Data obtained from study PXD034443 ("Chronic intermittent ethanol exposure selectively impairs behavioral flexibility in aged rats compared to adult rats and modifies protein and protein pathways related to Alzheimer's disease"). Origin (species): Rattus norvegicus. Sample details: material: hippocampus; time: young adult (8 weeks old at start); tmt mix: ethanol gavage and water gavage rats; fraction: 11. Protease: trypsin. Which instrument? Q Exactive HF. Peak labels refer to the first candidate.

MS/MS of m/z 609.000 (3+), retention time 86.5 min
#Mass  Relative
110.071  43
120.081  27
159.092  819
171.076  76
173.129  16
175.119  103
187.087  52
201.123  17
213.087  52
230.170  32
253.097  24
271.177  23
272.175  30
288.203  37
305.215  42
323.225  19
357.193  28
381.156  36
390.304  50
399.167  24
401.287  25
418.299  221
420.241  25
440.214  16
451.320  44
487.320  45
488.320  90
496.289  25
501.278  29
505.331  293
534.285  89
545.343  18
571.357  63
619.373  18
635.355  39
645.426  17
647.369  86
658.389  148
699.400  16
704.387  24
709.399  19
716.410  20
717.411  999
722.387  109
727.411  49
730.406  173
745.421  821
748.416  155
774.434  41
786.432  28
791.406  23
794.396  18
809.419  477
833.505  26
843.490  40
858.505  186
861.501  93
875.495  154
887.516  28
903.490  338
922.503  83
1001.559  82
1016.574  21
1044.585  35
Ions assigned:
175.119: y1 +R
288.203: y2 +I
401.287: y3 +I
488.320: y4 +S
635.355: y5 +M(ox)
722.387: y6 +S
809.419: y7 +S
922.503: y8 +I
418.299: b1 +(tmtpro)-I
505.331: b2 +S
717.411: b4 +PD
903.490: b5 +W
1016.574: b6 +I
271.177: y2-NH3
571.357: y5-CH4SO
658.389: y6-CH4SO
745.421: y7-CH4SO
791.406: y7-H2O
858.505: y8-CH4SO
1044.585: y9-CH4SO
487.320: b2-H2O
699.400: b4-H2O
390.304: a1
875.495: a5
173.129: int IS-CO
201.123: int IS
213.087: int PD
399.167: int PDW
159.092: Imm-W
305.215: intact tag
Likeliest peptide: (tmtpro)-ISPDWISSM(ox)SIIR
Confidence: near certain
Chemical formula: C75[13C]7H134N18[15N]2O24S
Bonds covered: 11 of 12
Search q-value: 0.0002
Protein: WD repeat-containing protein 7 (Wdr7, Q9ERH3)
Protein's organism: Rattus norvegicus
Precursor neutral mass: 1823.978 Da